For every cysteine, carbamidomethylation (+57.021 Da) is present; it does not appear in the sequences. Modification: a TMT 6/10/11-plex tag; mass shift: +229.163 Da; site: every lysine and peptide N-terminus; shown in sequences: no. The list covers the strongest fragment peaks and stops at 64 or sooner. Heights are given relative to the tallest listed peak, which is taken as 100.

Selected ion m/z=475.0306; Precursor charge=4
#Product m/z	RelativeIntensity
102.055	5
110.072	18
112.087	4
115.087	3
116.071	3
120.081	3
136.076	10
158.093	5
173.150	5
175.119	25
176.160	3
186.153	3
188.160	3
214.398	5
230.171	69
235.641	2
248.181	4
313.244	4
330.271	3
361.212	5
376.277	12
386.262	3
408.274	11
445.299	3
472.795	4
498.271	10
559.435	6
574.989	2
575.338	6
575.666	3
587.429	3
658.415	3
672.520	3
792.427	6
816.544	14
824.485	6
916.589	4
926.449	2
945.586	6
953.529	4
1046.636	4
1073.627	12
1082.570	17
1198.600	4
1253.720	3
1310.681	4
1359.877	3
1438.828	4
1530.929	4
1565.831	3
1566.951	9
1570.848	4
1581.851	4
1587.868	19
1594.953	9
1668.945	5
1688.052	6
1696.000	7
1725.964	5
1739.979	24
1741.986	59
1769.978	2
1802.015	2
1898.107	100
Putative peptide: KLDEEYKER
Assignment confidence: confident
Other candidates: none
Modifications: only the fixed ones
Elemental formula: C76[13C]12H144N17[15N]3O25
Explained intensity: 31%
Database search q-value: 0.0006
Organism: Homo sapiens
Observed mass: 1896.093 Da
Residues the ladder does not order: L2-D3, Y6-E8
Matched peaks: 102.06: imm(E), 112.09: imm(R-NH3), 136.08: imm(Y), 158.09: y1-NH3, 175.12: y1, 230.17: intact tag, 408.27: b3^2, 472.80: b4^2, 559.44: a1, 587.43: b1, 672.52: a2, 824.49: y4, 953.53: y5, 1073.63: b5, 1082.57: y6, 1310.68: y8

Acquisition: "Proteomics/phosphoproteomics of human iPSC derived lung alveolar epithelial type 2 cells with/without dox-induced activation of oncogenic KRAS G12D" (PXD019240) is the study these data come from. The sample was prepared from Homo sapiens. Recorded for this sample: strain: iPSC line with NKX2-1 GFP and SFTPC tdTomato reporters; material: iPSC-derived alveolar epithelial type 2 cells; genotype: doxycycline-inducible KRAS G12D in AAVS1; extract: whole proteome; tmt mix: doxycycline vs vehicle. The protease used was trypsin. Analysis was carried out on Q Exactive HF-X. Fragment peaks have been charge-reduced to 1+ wherever their charge could be determined.